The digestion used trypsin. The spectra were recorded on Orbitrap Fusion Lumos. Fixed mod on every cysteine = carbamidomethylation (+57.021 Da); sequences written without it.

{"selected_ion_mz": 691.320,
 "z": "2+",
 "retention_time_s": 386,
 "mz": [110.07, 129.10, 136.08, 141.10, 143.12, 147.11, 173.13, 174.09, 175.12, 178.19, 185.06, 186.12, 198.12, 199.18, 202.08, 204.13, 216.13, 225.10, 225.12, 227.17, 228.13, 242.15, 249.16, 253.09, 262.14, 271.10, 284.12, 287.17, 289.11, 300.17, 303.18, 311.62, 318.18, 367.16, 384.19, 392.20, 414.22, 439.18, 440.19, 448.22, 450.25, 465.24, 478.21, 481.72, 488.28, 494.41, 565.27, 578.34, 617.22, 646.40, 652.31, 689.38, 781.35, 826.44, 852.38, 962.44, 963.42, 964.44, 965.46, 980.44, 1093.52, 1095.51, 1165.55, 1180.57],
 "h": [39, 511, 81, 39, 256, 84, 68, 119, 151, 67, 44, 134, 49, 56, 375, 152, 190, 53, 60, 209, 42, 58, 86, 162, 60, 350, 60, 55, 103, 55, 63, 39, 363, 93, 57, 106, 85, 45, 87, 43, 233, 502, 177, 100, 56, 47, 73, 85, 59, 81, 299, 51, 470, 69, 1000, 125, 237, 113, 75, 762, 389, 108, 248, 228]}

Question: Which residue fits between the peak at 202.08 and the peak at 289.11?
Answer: Difference 87.03, in line with serine (S) (residue mass 87.03).

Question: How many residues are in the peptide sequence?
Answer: Residue count: 12.

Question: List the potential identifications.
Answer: NSSLQAESDFQR
How sure: 0.99

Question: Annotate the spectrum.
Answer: {"174.09": "a_2", "175.12": "y_1", "185.06": "b_2-NH3", "202.08": "b_2", "242.15": "internal LQ", "271.10": "b_3-H2O", "289.11": "b_3", "303.18": "y_2", "384.19": "b_4-H2O", "450.25": "y_3", "481.72": "y_8-H2O++", "565.27": "y_4", "652.31": "y_5", "781.35": "y_6", "852.38": "y_7", "962.44": "y_8-H2O", "963.42": "y_8-NH3", "980.44": "y_8", "1093.52": "y_9", "1180.57": "y_10"}

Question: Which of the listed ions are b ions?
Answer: b2 and b3.

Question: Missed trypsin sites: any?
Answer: Zero.